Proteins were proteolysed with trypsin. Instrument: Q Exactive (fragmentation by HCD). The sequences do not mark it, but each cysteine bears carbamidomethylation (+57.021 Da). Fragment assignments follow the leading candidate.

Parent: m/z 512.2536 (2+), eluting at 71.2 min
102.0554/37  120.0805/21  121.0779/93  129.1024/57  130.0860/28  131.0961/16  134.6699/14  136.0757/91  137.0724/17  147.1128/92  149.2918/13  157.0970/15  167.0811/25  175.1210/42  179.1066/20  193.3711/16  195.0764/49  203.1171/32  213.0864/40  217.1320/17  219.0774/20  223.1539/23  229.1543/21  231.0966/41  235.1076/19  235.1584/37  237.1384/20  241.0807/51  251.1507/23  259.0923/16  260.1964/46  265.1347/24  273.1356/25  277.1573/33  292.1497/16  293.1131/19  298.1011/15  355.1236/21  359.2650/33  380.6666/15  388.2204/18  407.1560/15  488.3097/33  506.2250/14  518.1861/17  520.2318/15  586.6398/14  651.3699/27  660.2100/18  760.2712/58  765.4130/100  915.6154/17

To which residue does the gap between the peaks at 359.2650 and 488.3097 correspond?
A difference of 129.0447 is observed; it matches glutamate (E), residue mass 129.0426.

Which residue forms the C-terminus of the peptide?
K, lysine.

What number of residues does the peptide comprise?
9 residues.

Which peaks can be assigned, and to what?
  147.1128 y(1) +K
  260.1964 y(2) +I
  359.2650 y(3) +V
  488.3097 y(4) +E
  651.3699 y(5) +Y
  765.4130 y(7) +GG
  259.0923 b(2) +EE
  129.1024 y(1)-H2O
  130.0860 y(1)-NH3
  241.0807 b(2)-H2O
  298.1011 b(3)-H2O
  355.1236 b(4)-H2O
  518.1861 b(5)-H2O
  102.0554 a(1)
  231.0966 a(2)
  293.1131 YE internal
  407.1560 EGGY internal
  136.0757 immonium Y

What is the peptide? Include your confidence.
- EEGGYEVIK, probability 0.99

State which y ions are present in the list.
y1, y2, y3, y4, y5 and y7.

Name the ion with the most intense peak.
Peak at m/z 765.4130, assigned y(7): the last 7 residues (GGYEVIK), charge 1+.

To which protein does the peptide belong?
Glutamine synthetase (LOC112295368, A9RP01), residues 259 to 267 (not unique: other genes encoding it, 1).

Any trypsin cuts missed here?
None.